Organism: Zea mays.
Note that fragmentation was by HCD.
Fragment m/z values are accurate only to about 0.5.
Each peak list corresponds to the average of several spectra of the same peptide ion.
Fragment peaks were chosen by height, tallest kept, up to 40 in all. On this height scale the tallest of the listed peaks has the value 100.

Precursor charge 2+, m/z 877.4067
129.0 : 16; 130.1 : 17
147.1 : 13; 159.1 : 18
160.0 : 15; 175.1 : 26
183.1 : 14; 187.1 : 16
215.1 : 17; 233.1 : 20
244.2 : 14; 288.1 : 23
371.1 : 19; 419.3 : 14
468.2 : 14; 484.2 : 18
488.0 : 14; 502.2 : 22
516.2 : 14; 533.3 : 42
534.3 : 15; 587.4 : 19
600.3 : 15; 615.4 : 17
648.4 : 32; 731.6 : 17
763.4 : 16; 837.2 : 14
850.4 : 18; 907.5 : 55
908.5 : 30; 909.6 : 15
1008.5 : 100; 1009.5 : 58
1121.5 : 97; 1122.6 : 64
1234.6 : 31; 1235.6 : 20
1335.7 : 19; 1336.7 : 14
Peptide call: MTGETIITGSDDWTAR
Chance of being right: 99%
Next best: none found
Modifications: none
Chemical formula: C73H116N20O28S
Monoisotopic mass: 1752.7989 Da
Bonds covered: 11 of 15
Residues the ladder does not order: M1-T2, G3-E4, W13-A15
Explained peaks: 175.1 -> y1 | 533.3 -> y4 | 648.4 -> y5 | 763.4 -> y6 | 850.4 -> y7 | 907.5 -> y8 | 1008.5 -> y9 | 1121.5 -> y10 | 1234.6 -> y11 | 1335.7 -> y12 | 233.1 -> b2 | 419.3 -> b4 | 516.2 -> y4-NH3 | 215.1 -> b2-H2O | 502.2 -> b5-H2O | 615.4 -> b6-H2O | 159.1 -> immonium W | 534.3 -> y4 iso1 | 908.5 -> y8 iso1 | 1009.5 -> y9 iso1 | 1122.6 -> y10 iso1 | 1235.6 -> y11 iso1 | 1336.7 -> y12 iso1